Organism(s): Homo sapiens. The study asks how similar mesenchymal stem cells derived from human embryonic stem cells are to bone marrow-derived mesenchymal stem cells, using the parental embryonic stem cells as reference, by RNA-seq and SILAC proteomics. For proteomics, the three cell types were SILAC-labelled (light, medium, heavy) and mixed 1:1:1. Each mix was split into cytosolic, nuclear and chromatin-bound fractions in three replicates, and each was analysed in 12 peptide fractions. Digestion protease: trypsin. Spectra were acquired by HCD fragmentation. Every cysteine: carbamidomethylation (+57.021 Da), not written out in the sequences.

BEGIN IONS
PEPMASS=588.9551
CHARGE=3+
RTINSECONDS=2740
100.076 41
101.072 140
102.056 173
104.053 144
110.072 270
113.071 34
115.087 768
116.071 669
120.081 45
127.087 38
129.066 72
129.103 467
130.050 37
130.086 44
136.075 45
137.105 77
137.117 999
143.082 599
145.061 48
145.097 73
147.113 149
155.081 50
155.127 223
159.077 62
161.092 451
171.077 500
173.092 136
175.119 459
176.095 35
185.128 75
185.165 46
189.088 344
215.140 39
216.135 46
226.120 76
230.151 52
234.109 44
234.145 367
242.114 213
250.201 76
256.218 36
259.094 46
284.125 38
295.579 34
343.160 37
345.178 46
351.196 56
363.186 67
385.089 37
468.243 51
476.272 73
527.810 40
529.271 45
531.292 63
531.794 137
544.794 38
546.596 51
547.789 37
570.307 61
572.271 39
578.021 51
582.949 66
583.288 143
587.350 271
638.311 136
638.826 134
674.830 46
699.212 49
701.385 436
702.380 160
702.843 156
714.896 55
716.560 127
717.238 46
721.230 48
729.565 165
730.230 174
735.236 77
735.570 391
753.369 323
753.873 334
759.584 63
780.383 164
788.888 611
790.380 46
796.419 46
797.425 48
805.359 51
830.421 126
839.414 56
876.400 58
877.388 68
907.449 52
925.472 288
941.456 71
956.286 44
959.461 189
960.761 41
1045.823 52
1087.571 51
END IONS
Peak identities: 147.113: y1 +K | 234.145: y2 +S | 363.186: y3 +E | 476.272: y4 +L | 701.385: y6 +PQ | 351.196: y6 2+ | 830.421: y7 +E | 959.461: y8 +E | 1087.571: y9 +K | 702.843: y12 2+ +EST | 753.369: y13 2+ +T | 788.888: y14 2+ +A | 839.414: y15 2+ +T | 189.088: b2 +ST | 129.103: y1-H2O | 130.086: y1-NH3 | 216.135: y2-H2O | 345.178: y3-H2O | 173.092: y3-H2O 2+ | 941.456: y8-H2O | 780.383: y14-NH3 2+ | 171.077: b2-H2O | 242.114: b3-H2O | 343.160: b4-H2O | 572.271: b11-H2O 2+ | 161.092: a2 | 582.949: precursor-H2O 3+ | 583.288: precursor-NH3 3+ | 468.243: EPQL internal | 101.072: Q immonium | 102.056: E immonium | 753.873: y13 2+ 13C
Top hit: STATESTKEEPQLESK
Conf.: 0.99
Alternatives: none close
PTMs: none
Formula: C72H121N19O32
Calculated monoisotopic mass: 1763.8425 Da
Error: +0.5 ppm
Explained intensity: 41%
Bonds covered: 12 of 15
Protein: Zinc finger homeobox protein 4 (ZFHX4, Q86UP3)
Organism: Homo sapiens
Measured neutral mass: 1763.843 Da